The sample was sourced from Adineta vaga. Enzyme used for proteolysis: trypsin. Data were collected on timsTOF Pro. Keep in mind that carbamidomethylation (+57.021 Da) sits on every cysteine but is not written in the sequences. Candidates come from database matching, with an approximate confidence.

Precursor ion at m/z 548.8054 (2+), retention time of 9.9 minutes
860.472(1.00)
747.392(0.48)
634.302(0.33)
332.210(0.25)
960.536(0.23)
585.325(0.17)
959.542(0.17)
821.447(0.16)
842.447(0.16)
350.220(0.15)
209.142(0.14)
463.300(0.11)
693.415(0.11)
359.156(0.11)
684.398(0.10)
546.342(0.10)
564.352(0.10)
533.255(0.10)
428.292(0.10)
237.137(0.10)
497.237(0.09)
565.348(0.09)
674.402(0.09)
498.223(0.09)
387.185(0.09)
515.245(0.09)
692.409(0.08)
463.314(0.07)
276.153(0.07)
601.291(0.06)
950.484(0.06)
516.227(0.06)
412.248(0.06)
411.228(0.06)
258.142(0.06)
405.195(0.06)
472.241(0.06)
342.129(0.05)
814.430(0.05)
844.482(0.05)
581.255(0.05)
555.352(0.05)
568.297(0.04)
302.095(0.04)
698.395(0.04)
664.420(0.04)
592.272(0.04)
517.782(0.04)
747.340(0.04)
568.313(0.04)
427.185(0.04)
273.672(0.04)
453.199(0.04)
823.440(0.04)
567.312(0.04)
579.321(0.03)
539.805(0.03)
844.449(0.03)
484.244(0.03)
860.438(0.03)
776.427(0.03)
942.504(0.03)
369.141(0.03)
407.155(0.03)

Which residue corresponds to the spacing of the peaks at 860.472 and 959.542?
Observed difference: 99.070. Matching residue: valine (V). Residue mass: 99.068.

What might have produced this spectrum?
HVILTQEEK - 99%

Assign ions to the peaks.
mz,ion
860.472,y7
747.392,y6
634.302,y5
332.210,b3-H2O
959.542,y8
821.447,b7
842.447,y7-H2O
350.220,b3
209.142,a2
463.300,b4
359.156,TQE internal
546.342,b5-H2O
564.352,b5
533.255,y4
237.137,b2
674.402,b6-H2O
387.185,y3-H2O
515.245,y4-H2O
692.409,b6
276.153,y2
950.484,b8
516.227,y4-NH3
411.228,b7^2+
258.142,y2-H2O
405.195,y3
472.241,LTQE internal
273.672,b5-H2O^2+
539.805,parent-H2O^2+
942.504,y8-NH3

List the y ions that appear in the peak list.
y2, y3, y4, y5, y6, y7 and y8.

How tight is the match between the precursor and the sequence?
Using the theoretical m/z of 548.8035, one obtains an error of +3.5 ppm.